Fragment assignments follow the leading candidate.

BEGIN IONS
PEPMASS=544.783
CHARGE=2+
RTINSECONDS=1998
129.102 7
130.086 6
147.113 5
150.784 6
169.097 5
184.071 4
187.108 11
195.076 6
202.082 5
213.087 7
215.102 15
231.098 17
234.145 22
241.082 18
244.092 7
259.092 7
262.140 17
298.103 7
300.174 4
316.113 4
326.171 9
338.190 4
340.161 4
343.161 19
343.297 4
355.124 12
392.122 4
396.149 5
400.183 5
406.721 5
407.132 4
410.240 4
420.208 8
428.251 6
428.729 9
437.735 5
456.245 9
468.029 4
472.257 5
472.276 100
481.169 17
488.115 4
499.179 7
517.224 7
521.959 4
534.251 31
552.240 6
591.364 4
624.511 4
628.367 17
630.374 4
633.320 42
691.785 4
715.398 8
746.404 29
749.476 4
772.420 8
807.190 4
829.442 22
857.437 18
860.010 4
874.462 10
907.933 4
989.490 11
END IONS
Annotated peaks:
- 147.113: y1 +K
- 234.145: y2 +S
- 420.208: y4 +AD
- 534.251: y5 +N
- 633.320: y6 +V
- 746.404: y7 +L
- 874.462: y8 +Q
- 437.735: y8 2+
- 989.490: y9 +D
- 215.102: b2 +VD
- 343.161: b3 +Q
- 456.245: b4 +L
- 129.102: y1-H2O
- 130.086: y1-NH3
- 517.224: y5-NH3
- 857.437: y8-NH3
- 428.729: y8-H2O 2+
- 187.108: a2
- 428.251: a4
- 400.183: int(VNAD)
Matches: {"VDQLVNADSK": "confident, 99%"}
Calculated monoisotopic mass: 1087.5510 Da
Cleavages seen: 8 of 9
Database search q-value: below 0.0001
From protein: EF-hand domain-containing protein (CHLRE_02g111700v5, A8I368)
Taxon: Chlamydomonas reinhardtii
Measured neutral mass: 1087.551 Da
Order not fixed by the main ion series: A7-D8

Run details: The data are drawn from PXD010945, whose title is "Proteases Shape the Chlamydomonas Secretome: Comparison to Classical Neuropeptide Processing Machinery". The sample under study is from Chlamydomonas reinhardtii. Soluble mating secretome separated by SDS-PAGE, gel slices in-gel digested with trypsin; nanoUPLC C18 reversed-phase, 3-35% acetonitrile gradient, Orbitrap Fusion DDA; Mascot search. Digested with trypsin. Acquisition was done on Orbitrap Fusion.